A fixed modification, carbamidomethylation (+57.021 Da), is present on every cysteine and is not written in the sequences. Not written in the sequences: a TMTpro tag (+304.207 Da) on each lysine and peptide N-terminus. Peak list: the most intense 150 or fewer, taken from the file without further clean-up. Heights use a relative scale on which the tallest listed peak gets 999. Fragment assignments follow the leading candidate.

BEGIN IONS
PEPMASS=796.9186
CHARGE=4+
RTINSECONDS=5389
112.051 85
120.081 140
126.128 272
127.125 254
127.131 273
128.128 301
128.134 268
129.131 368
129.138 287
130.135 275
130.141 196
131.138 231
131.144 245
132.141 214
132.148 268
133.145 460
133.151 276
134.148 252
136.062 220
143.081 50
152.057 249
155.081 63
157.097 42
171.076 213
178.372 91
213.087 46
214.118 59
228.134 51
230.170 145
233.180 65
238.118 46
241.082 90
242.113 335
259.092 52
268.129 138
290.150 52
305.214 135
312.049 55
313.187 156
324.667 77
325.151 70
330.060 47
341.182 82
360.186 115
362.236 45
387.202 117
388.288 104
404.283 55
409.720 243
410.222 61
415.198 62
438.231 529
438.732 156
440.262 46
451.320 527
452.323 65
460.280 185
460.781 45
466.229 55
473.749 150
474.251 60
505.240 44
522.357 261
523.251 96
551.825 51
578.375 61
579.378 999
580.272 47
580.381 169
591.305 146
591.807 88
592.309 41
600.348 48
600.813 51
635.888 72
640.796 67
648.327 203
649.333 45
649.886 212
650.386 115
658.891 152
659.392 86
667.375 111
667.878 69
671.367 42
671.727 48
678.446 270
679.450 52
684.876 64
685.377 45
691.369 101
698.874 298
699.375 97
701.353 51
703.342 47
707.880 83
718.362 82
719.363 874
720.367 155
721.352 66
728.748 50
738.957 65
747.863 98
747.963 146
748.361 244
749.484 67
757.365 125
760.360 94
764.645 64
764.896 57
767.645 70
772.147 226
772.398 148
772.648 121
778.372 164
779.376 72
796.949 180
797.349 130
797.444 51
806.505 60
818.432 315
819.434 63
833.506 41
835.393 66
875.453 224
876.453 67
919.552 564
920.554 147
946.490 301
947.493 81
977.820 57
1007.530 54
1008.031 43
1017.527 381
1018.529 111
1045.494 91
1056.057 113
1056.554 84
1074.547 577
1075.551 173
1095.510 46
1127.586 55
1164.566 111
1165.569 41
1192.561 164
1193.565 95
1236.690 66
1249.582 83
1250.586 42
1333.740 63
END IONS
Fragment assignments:
  451.320 y1
  522.357 y2
  579.378 y3
  678.446 y4
  749.484 y5
  806.505 y6
  919.552 y7
  460.280 y7 2+
  1236.690 y10
  1333.740 y11
  667.375 y11 2+
  1007.530 y19 2+
  1056.057 y20 2+
  362.236 b1
  591.305 b3
  648.327 b4
  719.363 b5
  818.432 b6
  875.453 b7
  946.490 b8
  1017.527 b9
  1074.547 b10
  701.353 b5-H2O
  691.369 a5
  143.081 int AA
  155.081 int GP
  157.097 int VG
  171.076 int P[+15.9949]G
  228.134 int GAV
  242.113 int P[+15.9949]GA
  268.129 int GPP[+15.9949]
  325.151 int GPP[+15.9949]G
  341.182 int P[+15.9949]GAV
  415.198 int PP[+15.9949]GF
  466.229 int PP[+15.9949]GPT
  523.251 int PP[+15.9949]GPTG
  120.081 immonium F
  305.214 intact tag
  126.128 reporter
  127.125 reporter
  127.131 reporter
  128.128 reporter
  128.134 reporter
  129.131 reporter
  129.138 reporter
  130.135 reporter
  130.141 reporter
  131.138 reporter
  131.144 reporter
  132.141 reporter
  132.148 reporter
  133.145 reporter
  133.151 reporter
  134.148 reporter
  452.323 y1 M+1
  460.781 y7 2+ M+1
  580.381 y3 M+1
  592.309 b3 M+1
  649.333 b4 M+1
  667.878 y11 2+ M+1
  679.450 y4 M+1
  720.367 b5 M+1
  819.434 b6 M+1
  876.453 b7 M+1
  920.554 y7 M+1
  947.493 b8 M+1
  1008.031 y19 2+ M+1
  1018.529 b9 M+1
  1056.554 y20 2+ M+1
  1075.551 b10 M+1
Potential peptides:
1. GNDGAVGAAGPP[+15.9949]GPTGPTGPP[+15.9949]GFP[+15.9949]GAVGAK: 0.60
Observed mass: 3183.645 Da

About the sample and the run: This sample is of Mus musculus origin. Experimental condition: material: pancreas tissue; extract: phosphopeptide enrichment (Fe-NTA). Digestion of the proteins employed trypsin. Measured on Orbitrap Fusion Lumos (HCD).